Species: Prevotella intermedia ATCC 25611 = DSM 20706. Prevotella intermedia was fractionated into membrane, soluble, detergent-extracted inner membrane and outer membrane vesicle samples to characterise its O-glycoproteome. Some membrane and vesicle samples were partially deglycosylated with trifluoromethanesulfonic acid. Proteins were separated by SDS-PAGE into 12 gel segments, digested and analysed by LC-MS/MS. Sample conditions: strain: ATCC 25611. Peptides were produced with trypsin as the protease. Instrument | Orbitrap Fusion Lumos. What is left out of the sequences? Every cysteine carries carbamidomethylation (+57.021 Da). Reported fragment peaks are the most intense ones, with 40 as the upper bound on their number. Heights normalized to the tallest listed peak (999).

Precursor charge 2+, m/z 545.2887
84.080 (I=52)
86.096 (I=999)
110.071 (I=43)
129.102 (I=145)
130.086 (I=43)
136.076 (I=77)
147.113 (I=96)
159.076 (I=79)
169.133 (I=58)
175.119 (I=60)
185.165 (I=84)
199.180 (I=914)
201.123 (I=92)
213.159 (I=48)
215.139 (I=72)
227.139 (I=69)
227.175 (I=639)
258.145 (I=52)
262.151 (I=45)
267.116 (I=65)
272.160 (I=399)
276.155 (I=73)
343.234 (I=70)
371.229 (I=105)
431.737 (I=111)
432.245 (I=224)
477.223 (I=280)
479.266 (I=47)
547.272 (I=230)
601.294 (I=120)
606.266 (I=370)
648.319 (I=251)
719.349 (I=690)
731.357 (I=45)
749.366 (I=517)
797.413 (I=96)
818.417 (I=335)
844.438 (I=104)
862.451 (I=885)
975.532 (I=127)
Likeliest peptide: TGLVLEGGGMR
Estimated probability: 0.99
Elemental formula: C45H80N14O15S | Theoretical neutral mass: 1088.5648 Da | Share of listed intensity explained: 38% | Bond coverage: 6 of 10 | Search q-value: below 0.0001 | Residues the ladder does not order: T1-G2, G7-M10
Fragment annotation:
m/z 86.096: imm. L/I
m/z 719.349: y7
m/z 272.160: b3
m/z 606.266: y6
m/z 818.417: y8
m/z 477.223: y5
m/z 371.229: b4
m/z 159.076: b2
m/z 343.234: a4
m/z 175.119: y1
Probably co-isolated: ILLTTDGVEK [z=2] - y1 147.113, b2 227.175, y2 276.155, y4 432.245, y5 547.272, y6 648.319, y7 749.366, y8 862.451, y9 975.532